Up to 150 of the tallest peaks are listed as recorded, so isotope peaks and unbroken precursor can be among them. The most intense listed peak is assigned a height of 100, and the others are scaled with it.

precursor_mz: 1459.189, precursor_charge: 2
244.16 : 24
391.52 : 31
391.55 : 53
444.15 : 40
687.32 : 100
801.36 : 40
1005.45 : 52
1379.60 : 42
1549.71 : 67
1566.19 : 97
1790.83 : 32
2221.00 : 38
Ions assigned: 244.16 -> y(2) +PK, 687.32 -> y(6), 801.36 -> y(7) +N, 1005.45 -> y(9) +GF, 1379.60 -> y(12) +TSW, 1549.71 -> y(14) +GI, 1790.83 -> y(16) +LQ, 2221.00 -> y(20), 444.15 -> internal PC[+57.0215]GE
Interpretation: GDSGGPLIC[+57.0215]NGVLQGITSWGFNPC[+57.0215]GEPK
Confidence: good
Modified residues: carbamidomethylation on C9 and carbamidomethylation on C24 | Formula: C126H193N35O41S2 | Calculated monoisotopic mass: 2916.3535 Da | Intensity explained: 71% | Cleavages seen: 8 of 27 | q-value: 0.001 | Order taken from the database: G1-I8, C9-V12, L13-Q14, G15-I16, T17-W19, G20-F21, P23-E26, P27-K28

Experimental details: Sample species: Rattus norvegicus. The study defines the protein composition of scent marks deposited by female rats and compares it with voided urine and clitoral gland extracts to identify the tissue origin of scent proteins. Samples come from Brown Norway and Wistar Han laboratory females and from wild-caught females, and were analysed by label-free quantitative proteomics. Sample details: method: nanoLC-MS/MS, data-dependent acquisition, label-free. Proteolysis was carried out with trypsin.